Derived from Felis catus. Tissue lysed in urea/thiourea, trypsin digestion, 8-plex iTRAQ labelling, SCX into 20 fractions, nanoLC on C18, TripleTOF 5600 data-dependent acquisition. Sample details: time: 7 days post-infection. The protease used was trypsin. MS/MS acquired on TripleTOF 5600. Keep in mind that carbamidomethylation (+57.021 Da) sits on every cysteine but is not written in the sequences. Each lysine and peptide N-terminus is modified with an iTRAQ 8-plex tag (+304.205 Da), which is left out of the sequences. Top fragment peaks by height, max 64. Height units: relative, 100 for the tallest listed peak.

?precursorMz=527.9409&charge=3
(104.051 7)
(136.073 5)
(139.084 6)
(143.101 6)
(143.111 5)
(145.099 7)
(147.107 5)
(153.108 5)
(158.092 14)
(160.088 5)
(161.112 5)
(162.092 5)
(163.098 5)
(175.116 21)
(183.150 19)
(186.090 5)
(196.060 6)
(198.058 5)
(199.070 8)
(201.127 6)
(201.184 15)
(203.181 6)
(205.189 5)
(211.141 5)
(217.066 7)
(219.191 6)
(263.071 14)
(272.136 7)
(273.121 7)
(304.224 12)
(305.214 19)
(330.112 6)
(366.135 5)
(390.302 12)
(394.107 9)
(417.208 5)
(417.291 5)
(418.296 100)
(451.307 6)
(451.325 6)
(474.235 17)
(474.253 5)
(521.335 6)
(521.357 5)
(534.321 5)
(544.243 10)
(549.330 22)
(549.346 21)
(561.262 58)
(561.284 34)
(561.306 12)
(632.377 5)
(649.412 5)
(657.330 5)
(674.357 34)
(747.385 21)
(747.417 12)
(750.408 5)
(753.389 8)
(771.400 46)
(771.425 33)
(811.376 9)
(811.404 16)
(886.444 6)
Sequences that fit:
1) LMM[Oxidation]DPLSGQNR 0.95
Modifications: oxidation on M3 | Formula: C58[13C]7H112N19[15N]O21S2 | Monoisotopic mass: 1580.7958 Da | Precursor error: +3.2 ppm | Share of listed intensity explained: 52% | Bond coverage: 8 of 10 | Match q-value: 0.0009 | Precursor neutral mass: 1580.801 Da | Order taken from the database: G8-N10
Fragment matches:
* 418.296 = b1
* 771.400 = y7
* 561.284 = y5
* 674.357 = y6
* 549.330 = b2
* 175.116 = y1
* 305.214 = intact tag
* 474.235 = y4
* 811.404 = b4
* 158.092 = y1-NH3
* 263.071 = int(M[Oxidation]D)
* 390.302 = a1
* 544.243 = y5-NH3
* 394.107 = int(MM[Oxidation]D)
* 753.389 = y7-H2O
* 273.121 = int(SGQ)
* 104.051 = M immonium
* 272.136 = y2-NH3
* 521.335 = a2
* 886.444 = y8
* 632.377 = b3-CH4SO
* 657.330 = y6-NH3